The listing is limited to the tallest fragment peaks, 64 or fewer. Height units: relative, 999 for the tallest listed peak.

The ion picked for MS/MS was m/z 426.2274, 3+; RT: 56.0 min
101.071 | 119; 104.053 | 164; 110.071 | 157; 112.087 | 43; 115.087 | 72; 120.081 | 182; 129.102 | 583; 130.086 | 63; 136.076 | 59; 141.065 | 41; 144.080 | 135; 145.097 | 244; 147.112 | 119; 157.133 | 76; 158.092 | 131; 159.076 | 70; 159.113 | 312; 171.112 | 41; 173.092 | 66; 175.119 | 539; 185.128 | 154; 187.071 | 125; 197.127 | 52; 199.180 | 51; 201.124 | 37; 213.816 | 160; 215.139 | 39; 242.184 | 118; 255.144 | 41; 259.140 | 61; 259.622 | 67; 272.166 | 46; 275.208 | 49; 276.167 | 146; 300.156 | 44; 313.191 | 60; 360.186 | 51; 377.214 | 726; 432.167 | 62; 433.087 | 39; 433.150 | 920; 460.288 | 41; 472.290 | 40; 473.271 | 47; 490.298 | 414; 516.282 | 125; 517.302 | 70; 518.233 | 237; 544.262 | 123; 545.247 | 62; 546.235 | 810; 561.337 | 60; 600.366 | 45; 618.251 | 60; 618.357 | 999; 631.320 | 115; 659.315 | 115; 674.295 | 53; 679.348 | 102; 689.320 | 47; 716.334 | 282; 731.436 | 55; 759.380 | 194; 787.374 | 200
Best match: C[Carbamidomethyl]R[Deamidated]DIIGALTTR 65%; else other 35%
Measured neutral mass: 1275.660 Da
Peak identities: y6 618.357, b3 433.150, b4 546.235, y3 377.214, y1 175.119, y4 490.298, b6 716.334, b7 787.374, a7 759.380, int(AL) 185.128, y2 276.167, y1-17 158.092, a5 631.320, b5 659.315, int(AL-28) 157.133, y2-17 259.140, y5 561.337, y7 731.436, int(LT-18) 197.127, y3-17 360.186, y4-17 473.271, y5-18^2 272.166, immonium R-17 112.087, int(IG) 171.112, y4-18 472.290, int(LT) 215.139

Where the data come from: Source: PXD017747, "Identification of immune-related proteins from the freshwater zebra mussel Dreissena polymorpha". The sample under study is from Dreissena polymorpha. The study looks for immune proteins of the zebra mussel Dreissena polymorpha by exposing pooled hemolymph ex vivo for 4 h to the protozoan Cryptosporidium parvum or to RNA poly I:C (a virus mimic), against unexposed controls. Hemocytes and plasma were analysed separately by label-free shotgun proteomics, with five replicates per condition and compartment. Digestion was done with trypsin. Spectra were acquired on Q Exactive HF.